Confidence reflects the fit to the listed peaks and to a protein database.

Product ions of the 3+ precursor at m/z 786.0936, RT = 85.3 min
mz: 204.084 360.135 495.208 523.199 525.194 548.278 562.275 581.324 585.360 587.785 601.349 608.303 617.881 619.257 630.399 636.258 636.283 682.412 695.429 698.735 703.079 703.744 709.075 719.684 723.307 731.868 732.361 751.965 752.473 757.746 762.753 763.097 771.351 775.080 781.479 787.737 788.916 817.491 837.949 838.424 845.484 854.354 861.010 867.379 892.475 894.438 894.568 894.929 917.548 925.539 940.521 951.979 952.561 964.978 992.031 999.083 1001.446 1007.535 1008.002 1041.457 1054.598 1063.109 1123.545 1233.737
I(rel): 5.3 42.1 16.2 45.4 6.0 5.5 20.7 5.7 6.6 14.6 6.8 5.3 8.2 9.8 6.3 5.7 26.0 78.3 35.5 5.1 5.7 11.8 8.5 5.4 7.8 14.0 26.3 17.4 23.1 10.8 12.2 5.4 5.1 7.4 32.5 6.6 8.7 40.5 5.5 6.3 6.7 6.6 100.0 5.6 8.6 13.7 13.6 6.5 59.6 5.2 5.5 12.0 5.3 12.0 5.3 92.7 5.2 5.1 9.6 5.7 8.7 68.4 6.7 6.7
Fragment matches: 585.360 [y5] | 682.412 [y6 +P] | 781.479 [y7 +V] | 894.568 [y8 +I] | 1233.737 [y11 +PEL] | 695.429 [y12^2+ +R] | 751.965 [y13^2+ +L] | 817.491 [y14^2+ +M] | 861.010 [y15^2+ +S] | 917.548 [y16^2+ +L] | 999.083 [y17^2+ +Y] | 1063.109 [y18^2+ +Q] | 709.075 [y18^3+] | 360.135 [b3 +AC[Carbamidomethyl]Q] | 523.199 [b4 +Y] | 636.283 [b5 +L] | 723.307 [b6 +S] | 854.354 [b7 +M] | 1123.545 [b9 +LR] | 562.275 [b9^2+] | 731.868 [b12^2+ +PEL] | 837.949 [b14^2+ +IV] | 1054.598 [y18-NH3^2+] | 619.257 [b5-NH3] | 752.473 [y13^2+ iso1]
Best candidate: AC[Carbamidomethyl]QYLSMLRPELIVPPIVEK, probability 99%
Mods: carbamidomethylation on C2
Molecular formula: C107H178N26O29S2
Monoisotopic mass: 2355.2694 Da
Precursor error: -4.4 ppm
Matched intensity: 71%
Bonds covered: 12 of 19
Order not shown by the fragments: A1-C2, P10-L12, P16-K20

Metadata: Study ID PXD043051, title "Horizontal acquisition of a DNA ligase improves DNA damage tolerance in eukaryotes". In terms of species, the sample is from Adineta vaga. Conditions of this sample: material: whole animal soluble protein extract. Enzymatic digestion was performed using trypsin. Instrument = timsTOF Pro.